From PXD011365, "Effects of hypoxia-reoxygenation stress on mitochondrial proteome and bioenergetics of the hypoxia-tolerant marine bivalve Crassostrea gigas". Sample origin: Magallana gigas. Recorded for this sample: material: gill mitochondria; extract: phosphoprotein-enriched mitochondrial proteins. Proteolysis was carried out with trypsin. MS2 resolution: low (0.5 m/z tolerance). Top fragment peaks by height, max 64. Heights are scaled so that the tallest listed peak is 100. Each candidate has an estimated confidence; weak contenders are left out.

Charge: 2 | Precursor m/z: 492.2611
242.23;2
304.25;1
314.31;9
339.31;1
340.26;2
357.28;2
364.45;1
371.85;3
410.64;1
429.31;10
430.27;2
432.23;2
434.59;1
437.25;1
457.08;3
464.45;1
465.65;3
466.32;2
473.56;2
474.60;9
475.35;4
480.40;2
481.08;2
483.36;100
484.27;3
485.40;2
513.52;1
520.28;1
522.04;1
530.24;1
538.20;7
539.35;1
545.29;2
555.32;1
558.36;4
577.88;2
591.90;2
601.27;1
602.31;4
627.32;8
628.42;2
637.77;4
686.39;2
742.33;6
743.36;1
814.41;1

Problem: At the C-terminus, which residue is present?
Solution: That is lysine (K).

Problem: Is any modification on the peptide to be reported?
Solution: None to report.

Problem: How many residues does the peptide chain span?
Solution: 9 residues.

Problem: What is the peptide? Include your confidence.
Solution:
1) QLDPTPGQK (secure, 99%)

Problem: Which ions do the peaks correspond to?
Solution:
m/z 314.31: y6++ or y3-H2O
m/z 340.26: b3-NH3
m/z 371.85: y7++
m/z 429.31: y4
m/z 430.27: y4 isotope
m/z 483.36: parent-H2O++
m/z 627.32: y6
m/z 628.42: y6 isotope
m/z 742.33: y7
m/z 743.36: y7 isotope

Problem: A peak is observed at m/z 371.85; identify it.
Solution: m/z 371.85 corresponds to y7++, i.e. the last 7 residues (DPTPGQK), charge 2+.